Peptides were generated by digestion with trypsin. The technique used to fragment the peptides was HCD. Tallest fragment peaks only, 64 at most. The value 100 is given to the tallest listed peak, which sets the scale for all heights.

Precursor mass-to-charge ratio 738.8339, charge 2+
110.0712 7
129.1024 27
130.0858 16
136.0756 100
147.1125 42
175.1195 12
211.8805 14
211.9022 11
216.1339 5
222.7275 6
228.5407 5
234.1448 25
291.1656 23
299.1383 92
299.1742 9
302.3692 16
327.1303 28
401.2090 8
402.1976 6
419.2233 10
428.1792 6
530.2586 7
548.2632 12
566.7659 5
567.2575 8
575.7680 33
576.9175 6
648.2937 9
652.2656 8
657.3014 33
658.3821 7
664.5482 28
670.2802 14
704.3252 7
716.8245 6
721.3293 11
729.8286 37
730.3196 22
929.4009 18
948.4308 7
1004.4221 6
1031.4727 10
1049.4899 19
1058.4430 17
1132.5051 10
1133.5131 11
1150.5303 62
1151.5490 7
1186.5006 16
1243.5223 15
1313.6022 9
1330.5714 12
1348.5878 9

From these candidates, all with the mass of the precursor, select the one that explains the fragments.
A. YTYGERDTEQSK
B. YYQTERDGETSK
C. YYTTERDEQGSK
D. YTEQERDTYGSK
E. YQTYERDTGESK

C

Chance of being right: 99%
Ions assigned: imm. Y (136.08), a2 (299.14), y10 (1150.53), y1 (147.11), precursor-H2O 2+ (729.83), y11 2+ (657.30), y10 2+ (575.77), b2 (327.13), y1-H2O (129.10), y2 (234.14), y3 (291.17), precursor-NH3 2+ (730.32), y9 (1049.49), b7 (929.40), b8 (1058.44), y1-NH3 (130.09), b9 (1186.50), b10 (1243.52), b11 (1330.57), y5 (548.26), y10-NH3 (1133.51), y4 (419.22), y9-H2O (1031.47), y10-H2O (1132.51), y11-H2O 2+ (648.29), y11 (1313.60), y10-NH3 2+ (567.26), y4-H2O (401.21), y10 iso1 (1151.55), y8 (948.43), y5-H2O (530.26), y4-NH3 (402.20), b3 (428.18), y10-H2O 2+ (566.77), y2-H2O (216.13)